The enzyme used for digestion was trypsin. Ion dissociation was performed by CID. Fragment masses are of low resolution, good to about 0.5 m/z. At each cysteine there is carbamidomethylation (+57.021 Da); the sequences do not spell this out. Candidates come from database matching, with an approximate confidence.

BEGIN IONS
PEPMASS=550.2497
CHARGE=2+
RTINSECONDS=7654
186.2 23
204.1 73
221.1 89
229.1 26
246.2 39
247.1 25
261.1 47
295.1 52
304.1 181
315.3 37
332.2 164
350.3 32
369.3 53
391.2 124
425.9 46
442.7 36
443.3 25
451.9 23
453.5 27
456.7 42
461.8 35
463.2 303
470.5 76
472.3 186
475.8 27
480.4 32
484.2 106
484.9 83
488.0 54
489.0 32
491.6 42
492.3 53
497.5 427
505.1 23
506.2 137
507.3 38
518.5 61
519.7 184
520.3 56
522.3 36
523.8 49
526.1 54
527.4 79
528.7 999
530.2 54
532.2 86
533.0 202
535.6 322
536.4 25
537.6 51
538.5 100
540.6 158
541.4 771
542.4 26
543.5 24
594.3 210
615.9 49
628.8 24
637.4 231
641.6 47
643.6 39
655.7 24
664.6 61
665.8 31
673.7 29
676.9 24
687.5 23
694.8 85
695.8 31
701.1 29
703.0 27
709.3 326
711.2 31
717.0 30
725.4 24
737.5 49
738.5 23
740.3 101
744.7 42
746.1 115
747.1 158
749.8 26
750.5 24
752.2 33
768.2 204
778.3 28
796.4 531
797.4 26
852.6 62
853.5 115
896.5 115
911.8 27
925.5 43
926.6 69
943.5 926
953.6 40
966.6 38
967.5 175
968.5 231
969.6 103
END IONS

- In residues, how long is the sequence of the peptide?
  Number of residues: 9.

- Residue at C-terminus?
  Lysine, symbol K.

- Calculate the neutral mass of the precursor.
  Multiplying (m/z − 1.00728) by 2 gives a neutral mass of 1098.485 Da.

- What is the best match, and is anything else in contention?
  (+43.01)-IFSDMMQGK (confidence 90%)

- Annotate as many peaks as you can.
  186.2 is y(2)-H2O, 204.1 is y(2), 304.1 is b(2), 332.2 is y(3), 391.2 is b(3), 463.2 is y(4), 472.3 is y(8)^2, 506.2 is b(4), 507.3 is b(4) isotope, 541.4 is precursor-H2O^2, 594.3 is y(5), 637.4 is b(5), 709.3 is y(6), 740.3 is a(6), 768.2 is b(6), 796.4 is y(7), 797.4 is y(7) isotope, 896.5 is b(7), 943.5 is y(8)